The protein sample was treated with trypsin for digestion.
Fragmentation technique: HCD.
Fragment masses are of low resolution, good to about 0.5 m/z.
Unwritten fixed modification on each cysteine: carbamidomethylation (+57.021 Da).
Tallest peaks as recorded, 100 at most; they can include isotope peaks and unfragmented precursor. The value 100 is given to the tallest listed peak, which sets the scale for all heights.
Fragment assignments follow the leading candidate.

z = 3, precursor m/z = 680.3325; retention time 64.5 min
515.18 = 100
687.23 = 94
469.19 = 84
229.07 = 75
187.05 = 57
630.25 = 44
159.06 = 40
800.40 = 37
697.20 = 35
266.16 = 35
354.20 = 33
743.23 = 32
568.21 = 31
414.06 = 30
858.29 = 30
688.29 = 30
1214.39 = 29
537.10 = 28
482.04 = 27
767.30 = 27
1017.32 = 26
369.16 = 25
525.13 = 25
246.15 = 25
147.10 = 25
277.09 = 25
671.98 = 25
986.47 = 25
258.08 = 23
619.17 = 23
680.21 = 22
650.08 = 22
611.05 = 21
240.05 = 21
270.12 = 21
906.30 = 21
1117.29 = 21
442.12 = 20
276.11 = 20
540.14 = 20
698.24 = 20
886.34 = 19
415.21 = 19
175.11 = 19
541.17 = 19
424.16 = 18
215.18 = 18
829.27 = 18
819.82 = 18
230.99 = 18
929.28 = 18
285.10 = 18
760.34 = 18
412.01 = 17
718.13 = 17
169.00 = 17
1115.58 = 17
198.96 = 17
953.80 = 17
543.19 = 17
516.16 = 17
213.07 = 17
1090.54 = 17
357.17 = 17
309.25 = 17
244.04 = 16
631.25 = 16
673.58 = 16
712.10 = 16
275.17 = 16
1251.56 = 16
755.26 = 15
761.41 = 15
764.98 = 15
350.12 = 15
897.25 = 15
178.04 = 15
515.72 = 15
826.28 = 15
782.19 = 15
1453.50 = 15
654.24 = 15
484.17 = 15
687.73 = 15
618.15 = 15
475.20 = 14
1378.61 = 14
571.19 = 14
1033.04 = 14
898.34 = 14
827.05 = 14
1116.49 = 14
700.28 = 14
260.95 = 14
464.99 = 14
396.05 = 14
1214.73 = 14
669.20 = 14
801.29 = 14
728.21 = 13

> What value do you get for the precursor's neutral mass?
With 1.00728 as the proton mass, (m/z − 1.00728) × 3 = 2037.976 Da.

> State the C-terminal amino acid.
K, lysine.

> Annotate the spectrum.
147.10: y1, 246.15: y2, 515.18: y5, 258.08: y5(2+), 630.25: y6, 687.23: y7, 800.40: y8, 986.47: y10, 1115.58: y11, 671.98: y13(2+), 354.20: b3, 469.19: b4, 568.21: b5, 697.20: b6, 229.07: y2-17, 213.07: a2, 631.25: y6 isotope, 698.24: b6 isotope, 801.29: y8 isotope, 1116.49: y11 isotope

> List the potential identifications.
(pyro)-QELDVEKVEGELGDGPDVK
Match probability: 99%

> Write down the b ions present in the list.
b3, b4, b5 and b6.

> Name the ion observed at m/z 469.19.
m/z 469.19 is due to b4, that is, the first 4 residues (QELD), charge 1+.

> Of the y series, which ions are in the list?
y1, y2, y5, y6, y7, y8, y10, y11 and y13.